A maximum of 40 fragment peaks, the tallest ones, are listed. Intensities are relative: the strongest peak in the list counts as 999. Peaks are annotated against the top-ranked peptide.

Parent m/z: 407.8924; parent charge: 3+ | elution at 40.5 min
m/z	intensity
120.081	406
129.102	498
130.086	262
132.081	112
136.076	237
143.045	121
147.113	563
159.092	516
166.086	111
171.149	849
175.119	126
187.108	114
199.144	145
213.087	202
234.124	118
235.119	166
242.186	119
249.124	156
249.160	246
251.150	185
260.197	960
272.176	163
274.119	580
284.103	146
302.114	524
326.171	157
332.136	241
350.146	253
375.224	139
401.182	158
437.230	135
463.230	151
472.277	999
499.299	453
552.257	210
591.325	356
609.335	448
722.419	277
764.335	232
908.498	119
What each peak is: 147.113 -> y1 +K | 260.197 -> y2 +L | 375.224 -> y3 +D | 472.277 -> y4 +P | 609.335 -> y5 +H | 722.419 -> y6 +I | 908.498 -> y7 +W | 199.144 -> b2 +VV | 129.102 -> y1-H2O | 130.086 -> y1-NH3 | 242.186 -> y2-H2O | 591.325 -> y5-H2O | 171.149 -> a2 | 213.087 -> int(PD) | 235.119 -> int(HP) | 251.150 -> int(IH) | 274.119 -> int(DW-CO) | 302.114 -> int(DW) | 326.171 -> int(PDL) | 350.146 -> int(HPD) | 401.182 -> int(VDW) | 437.230 -> int(WIH) | 463.230 -> int(IHPD) | 552.257 -> int(DWIH) | 159.092 -> imm. W
Peptide matches:
* VVDWIHPDLK [0.99]
Mods: none | Precursor mass error: +0.0 ppm | Matched intensity: 75% | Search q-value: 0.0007 | Protein match: Complement factor I (CFI, P05156) | Residues: 396-405 | Taxon: Homo sapiens | Neutral mass: 1220.655 Da | Order not fixed by the main ion series: none

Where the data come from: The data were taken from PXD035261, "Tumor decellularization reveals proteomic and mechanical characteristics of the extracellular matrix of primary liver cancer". The sample material stems from Homo sapiens. The enzyme used for digestion was trypsin. Which instrument and fragmentation? Orbitrap Fusion Lumos and HCD.